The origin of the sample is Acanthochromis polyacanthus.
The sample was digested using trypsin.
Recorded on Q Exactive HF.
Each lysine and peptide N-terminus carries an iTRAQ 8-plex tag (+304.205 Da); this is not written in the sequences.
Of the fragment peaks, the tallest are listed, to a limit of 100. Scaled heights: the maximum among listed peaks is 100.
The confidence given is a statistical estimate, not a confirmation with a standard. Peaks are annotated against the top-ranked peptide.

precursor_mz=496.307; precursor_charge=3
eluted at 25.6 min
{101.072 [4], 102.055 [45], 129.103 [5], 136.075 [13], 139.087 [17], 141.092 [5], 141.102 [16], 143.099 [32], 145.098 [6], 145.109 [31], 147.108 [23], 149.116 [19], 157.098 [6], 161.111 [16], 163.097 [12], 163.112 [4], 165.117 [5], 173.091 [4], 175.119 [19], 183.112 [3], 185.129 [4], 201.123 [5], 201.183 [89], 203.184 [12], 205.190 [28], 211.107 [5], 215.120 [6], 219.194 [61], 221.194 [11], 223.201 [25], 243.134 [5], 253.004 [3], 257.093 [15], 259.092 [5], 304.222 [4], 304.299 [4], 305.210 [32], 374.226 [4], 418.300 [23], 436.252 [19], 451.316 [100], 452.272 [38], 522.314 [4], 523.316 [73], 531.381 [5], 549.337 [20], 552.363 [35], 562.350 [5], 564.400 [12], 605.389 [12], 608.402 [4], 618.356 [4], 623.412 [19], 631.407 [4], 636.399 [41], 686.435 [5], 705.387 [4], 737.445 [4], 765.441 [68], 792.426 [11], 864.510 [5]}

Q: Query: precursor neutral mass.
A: With 1.00728 as the proton mass, (m/z − 1.00728) × 3 = 1485.899 Da.

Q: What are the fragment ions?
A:
| m/z | ion |
|---|---|
| 451.316 | y1 +K |
| 552.363 | y2 +T |
| 523.316 | b2 +FA |
| 636.399 | b3 +L |
| 765.441 | b4 +E |
| 864.510 | b5 +V |
| 605.389 | y3-H2O |
| 608.402 | a3 |
| 737.445 | a4 |
| 102.055 | immonium E |
| 305.210 | tag ion |

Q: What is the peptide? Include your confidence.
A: FALEVATK (confident)

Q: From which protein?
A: Aminopeptidase (A0A3Q1G8D2), residues 296 to 303.